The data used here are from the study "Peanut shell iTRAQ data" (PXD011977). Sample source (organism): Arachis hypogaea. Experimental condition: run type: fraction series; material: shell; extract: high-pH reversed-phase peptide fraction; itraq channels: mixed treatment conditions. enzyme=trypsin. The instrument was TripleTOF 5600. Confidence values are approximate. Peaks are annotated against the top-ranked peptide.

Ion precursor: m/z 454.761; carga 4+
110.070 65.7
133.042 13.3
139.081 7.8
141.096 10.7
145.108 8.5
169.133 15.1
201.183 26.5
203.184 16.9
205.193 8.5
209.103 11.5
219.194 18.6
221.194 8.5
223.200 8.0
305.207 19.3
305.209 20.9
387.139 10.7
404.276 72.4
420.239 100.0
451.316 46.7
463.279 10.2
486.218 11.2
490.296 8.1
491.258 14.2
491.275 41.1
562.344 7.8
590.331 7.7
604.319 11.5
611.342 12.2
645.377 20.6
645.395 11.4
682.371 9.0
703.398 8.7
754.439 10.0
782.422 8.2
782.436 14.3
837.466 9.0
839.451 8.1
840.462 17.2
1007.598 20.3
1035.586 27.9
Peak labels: 110.070 (imm(H)), 133.042 (imm(C(cam))), 305.209 (whole tag), 404.276 (b1+), 420.239 (b6++), 451.316 (y1+), 611.342 (y2+), 645.395 (b4+), 682.371 (y3+), 782.436 (b5+), 839.451 (b6+), 1035.586 (b8+)
Best hit: [iTRAQ8plex]-VPSGHGPVVAC[Carbamidomethyl]K[iTRAQ8plex]
Match probability: 99%
Calculated monoisotopic mass: 1815.0286 Da; Intensity explained: 52%; Bond coverage: 8 of 11; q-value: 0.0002; Order not fixed by the main ion series: P2-G4, P7-V8